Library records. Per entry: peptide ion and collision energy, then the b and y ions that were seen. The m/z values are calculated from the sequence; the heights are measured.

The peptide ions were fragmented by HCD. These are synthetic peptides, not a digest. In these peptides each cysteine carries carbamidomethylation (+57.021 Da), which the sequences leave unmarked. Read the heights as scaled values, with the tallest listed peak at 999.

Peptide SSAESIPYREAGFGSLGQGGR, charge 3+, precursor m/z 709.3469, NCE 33
	175.071:50 = b2
	175.119:45 = y1
	246.108:36 = b3
	289.162:18 = y3
	375.151:48 = b4
	417.220:35 = y4
	462.183:28 = b5
	474.242:122 = y5
	587.326:30 = y6
	646.329:25 = y13++
	674.358:36 = y7
	727.860:23 = y14++
	731.379:91 = y8
	776.387:999 = y15++
	832.929:138 = y16++
	876.445:300 = y17++
	878.448:26 = y9
	935.469:53 = y10
	940.966:149 = y18++
	976.485:116 = y19++
	1006.506:27 = y11
	1135.549:27 = y12
	1248.585:13 = b12

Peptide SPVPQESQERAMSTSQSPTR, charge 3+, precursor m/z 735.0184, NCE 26
	185.092:108 = b2
	284.160:203 = b3
	373.219:4 = y3
	638.314:6 = b6
	670.817:17 = b12++
	783.370:39 = y14++
	847.892:37 = y15++
	863.422:13 = y8
	911.921:42 = y16++
	960.447:999 = y17++
	1009.982:55 = y18++

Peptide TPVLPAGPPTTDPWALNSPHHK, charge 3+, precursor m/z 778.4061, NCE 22
	147.113:8 = y1
	199.108:21 = b2
	284.172:9 = y2
	298.176:160 = b3
	411.260:406 = b4
	508.313:5 = b5
	518.283:19 = y4
	579.350:28 = b6
	593.809:138 = y10++
	605.315:7 = y5
	636.372:49 = b7
	651.323:7 = y11++
	719.358:26 = y6
	832.442:25 = y7
	849.423:97 = y15++
	877.934:70 = y16++
	903.480:27 = y8
	913.453:31 = y17++
	961.979:999 = y18++
	1018.521:92 = y19++
	1025.523:16 = b20++
	1068.055:22 = y20++
	1094.053:7 = b21++
	1147.599:70 = b12
	1186.612:34 = y10
	1301.639:8 = y11

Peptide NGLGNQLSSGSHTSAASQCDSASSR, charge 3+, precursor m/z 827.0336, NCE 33
	172.072:999 = b2
	175.119:119 = y1
	262.151:71 = y2
	285.156:773 = b3
	342.177:122 = b4
	349.183:139 = y3
	391.659:17 = y7++
	420.220:100 = y4
	455.688:18 = y8++
	456.220:41 = b5
	499.204:10 = y9++
	507.252:578 = y5
	576.773:15 = b12++
	584.279:42 = b6
	622.279:200 = y6
	732.810:138 = y14++
	776.326:33 = y15++
	782.310:337 = y7
	804.837:72 = y16++
	848.353:139 = y17++
	891.869:371 = y18++
	910.368:148 = y8
	948.411:263 = y19++
	997.400:351 = y9
	1012.440:77 = y20++
	1068.438:281 = y10
	1069.462:206 = y21++
	1097.973:331 = y22++
	1109.475:14 = b23++
	1139.475:153 = y11
	1154.515:15 = y23++
	1226.507:303 = y12
	1327.554:259 = y13
	1464.613:52 = y14
	1551.645:24 = y15
	1608.667:34 = y16
	1695.699:24 = y17

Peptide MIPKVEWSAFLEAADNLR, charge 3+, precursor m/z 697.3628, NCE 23
	175.119:43 = y1
	245.132:318 = b2
	288.203:39 = y2
	294.659:9 = y5++
	330.177:6 = y6++
	394.698:46 = y7++
	402.246:83 = y3
	442.739:15 = b7++
	451.241:150 = y8++
	486.255:22 = b8++
	517.273:357 = y4
	521.773:132 = b9++
	524.775:132 = y9++
	560.293:8 = y10++
	569.348:8 = b5
	588.310:603 = y5
	595.307:402 = b10++
	651.849:241 = b11++
	659.347:826 = y6
	698.391:23 = b6
	716.371:247 = b12++
	751.889:159 = b13++
	787.408:41 = b14++
	788.390:999 = y7
	884.470:50 = b7
	901.474:324 = y8
	901.943:9 = b16++
	923.478:401 = y16++
	958.485:10 = b17++
	971.502:36 = b8
	1042.539:335 = b9
	1048.542:116 = y9
	1119.579:23 = y10
	1189.607:265 = b10
	1302.692:43 = b11

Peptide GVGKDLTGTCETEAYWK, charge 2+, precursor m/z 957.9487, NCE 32
	147.113:290 = y1
	157.097:254 = b2
	333.192:999 = y2
	342.214:92 = b4
	457.241:493 = b5
	496.255:339 = y3
	567.293:449 = y4
	570.325:376 = b6
	671.372:172 = b7
	696.335:110 = y5
	797.383:113 = y6
	851.393:118 = y14++
	879.904:90 = y15++
	926.425:146 = y7
	1086.456:183 = y8
	1187.504:189 = y9
	1244.525:737 = y10
	1345.573:571 = y11
	1348.605:84 = b13
	1419.642:134 = b14
	1458.657:230 = y12
	1573.684:351 = y13
	1582.705:103 = b15

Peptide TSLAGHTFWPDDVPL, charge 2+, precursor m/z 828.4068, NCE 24
	132.102:3 = y1
	189.087:4 = b2
	229.155:999 = y2
	302.171:3 = b3
	328.223:20 = y3
	373.208:2 = b4
	549.772:5 = b10++
	567.289:8 = b6
	607.285:3 = b11++
	655.330:55 = y6
	664.799:68 = b12++
	668.336:16 = b7
	714.333:38 = b13++
	762.859:9 = b14++
	815.405:38 = b8
	841.409:11 = y7
	1001.484:164 = b9
	1098.537:3 = b10
	1213.564:8 = b11
	1283.605:3 = y11
	1328.591:79 = b12
	1354.643:3 = y12
	1427.659:497 = b13

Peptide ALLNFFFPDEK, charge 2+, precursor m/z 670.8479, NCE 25
	147.113:267 = y1
	185.128:969 = b2
	276.155:187 = y2
	298.213:181 = b3
	488.235:878 = y4
	559.324:160 = b5
	578.787:397 = y9++
	635.304:905 = y5
	782.372:999 = y6
	929.440:749 = y7
	1043.483:995 = y8
	1156.567:463 = y9